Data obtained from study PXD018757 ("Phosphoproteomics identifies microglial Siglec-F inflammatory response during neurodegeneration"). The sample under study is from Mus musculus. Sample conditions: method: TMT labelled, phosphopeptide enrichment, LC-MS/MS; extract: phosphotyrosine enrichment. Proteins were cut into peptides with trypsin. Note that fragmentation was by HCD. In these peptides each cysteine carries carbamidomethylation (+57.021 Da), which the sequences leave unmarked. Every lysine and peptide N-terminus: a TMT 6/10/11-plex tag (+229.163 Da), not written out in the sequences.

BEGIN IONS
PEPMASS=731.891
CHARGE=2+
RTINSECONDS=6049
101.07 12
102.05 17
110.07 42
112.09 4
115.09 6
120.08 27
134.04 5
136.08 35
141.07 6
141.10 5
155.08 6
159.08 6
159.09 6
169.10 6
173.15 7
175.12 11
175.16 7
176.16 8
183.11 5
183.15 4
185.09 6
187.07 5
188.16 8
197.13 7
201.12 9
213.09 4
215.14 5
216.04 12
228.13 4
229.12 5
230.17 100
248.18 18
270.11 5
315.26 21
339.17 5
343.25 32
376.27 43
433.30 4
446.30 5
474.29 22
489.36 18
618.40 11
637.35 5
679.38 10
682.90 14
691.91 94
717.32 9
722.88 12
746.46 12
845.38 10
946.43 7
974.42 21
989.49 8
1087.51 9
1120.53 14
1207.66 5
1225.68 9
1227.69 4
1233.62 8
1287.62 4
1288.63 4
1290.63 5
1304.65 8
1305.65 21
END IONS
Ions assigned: 376.27 = y1 +K; 489.36 = y2 +L; 618.40 = y3 +E; 746.46 = y4 +Q; 989.49 = y5 +Y[+79.9663]; 1120.53 = y6 +M; 343.25 = b1 +L; 474.29 = b2 +M; 717.32 = b3 +Y[+79.9663]; 845.38 = b4 +Q; 974.42 = b5 +E; 1087.51 = b6 +L; 315.26 = a1; 446.30 = a2; 946.43 = a5; 682.90 = precursor-H3PO4^2; 722.88 = precursor-H2O^2; 101.07 = immonium Q; 102.05 = immonium E; 136.08 = immonium Y; 216.04 = immonium Y(ph); 230.17 = whole tag
Assignment: LMY[+79.9663]QELK
Match probability: 99%
Elemental formula: C58[13C]8H110N11[15N]2O19PS
Calculated mass: 1461.7708 Da
Share of listed intensity explained: 51%
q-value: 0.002
From protein: 5'-3' exonuclease PLD3 (Pld3, O35405)
Species: Mus musculus
Measured neutral mass: 1461.767 Da
Order not fixed by the main ion series: none